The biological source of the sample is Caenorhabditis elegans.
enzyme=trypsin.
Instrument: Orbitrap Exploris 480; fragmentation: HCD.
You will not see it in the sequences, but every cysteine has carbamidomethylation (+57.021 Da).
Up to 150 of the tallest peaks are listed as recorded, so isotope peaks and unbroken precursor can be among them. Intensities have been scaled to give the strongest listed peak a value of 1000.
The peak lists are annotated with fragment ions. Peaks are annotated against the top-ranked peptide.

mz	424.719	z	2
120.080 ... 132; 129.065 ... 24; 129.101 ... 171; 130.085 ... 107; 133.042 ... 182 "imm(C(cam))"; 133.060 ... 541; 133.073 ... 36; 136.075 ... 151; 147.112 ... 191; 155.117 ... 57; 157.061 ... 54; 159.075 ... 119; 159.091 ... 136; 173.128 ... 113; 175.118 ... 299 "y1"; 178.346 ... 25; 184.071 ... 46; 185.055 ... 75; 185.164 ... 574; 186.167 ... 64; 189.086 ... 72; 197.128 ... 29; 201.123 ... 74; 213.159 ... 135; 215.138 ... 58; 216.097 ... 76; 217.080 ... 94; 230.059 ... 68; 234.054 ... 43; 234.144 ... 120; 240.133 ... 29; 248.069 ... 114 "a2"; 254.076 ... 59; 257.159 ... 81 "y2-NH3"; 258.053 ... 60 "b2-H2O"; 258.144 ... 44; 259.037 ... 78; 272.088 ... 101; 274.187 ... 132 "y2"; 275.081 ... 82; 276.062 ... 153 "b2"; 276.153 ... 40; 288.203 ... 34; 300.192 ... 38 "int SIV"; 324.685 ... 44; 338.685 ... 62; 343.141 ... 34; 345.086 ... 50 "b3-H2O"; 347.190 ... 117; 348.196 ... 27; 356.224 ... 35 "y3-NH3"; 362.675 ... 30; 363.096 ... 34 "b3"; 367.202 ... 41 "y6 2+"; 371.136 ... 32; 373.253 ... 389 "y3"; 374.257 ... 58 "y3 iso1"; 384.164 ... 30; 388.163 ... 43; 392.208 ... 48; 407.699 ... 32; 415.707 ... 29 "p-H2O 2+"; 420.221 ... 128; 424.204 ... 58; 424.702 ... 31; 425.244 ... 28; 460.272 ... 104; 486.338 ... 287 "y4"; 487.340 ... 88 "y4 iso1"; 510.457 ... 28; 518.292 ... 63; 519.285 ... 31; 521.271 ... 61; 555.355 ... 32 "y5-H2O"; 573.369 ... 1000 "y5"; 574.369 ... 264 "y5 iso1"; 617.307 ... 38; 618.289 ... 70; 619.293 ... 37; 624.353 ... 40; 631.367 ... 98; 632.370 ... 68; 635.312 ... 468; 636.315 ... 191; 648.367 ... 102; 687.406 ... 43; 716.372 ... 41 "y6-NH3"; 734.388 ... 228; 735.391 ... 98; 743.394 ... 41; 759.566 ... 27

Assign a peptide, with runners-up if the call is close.
1. DCSIVVR	very high, 99%

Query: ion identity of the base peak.
For m/z 573.369, the assignment is y5: the last 5 residues (SIVVR), charge 1+.

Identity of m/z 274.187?
The peak at m/z 274.187 belongs to y2, i.e. the last 2 residues (VR), charge 1+.

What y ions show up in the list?
y1, y2, y3, y4, y5 and y6.

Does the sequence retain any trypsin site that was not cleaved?
There are none.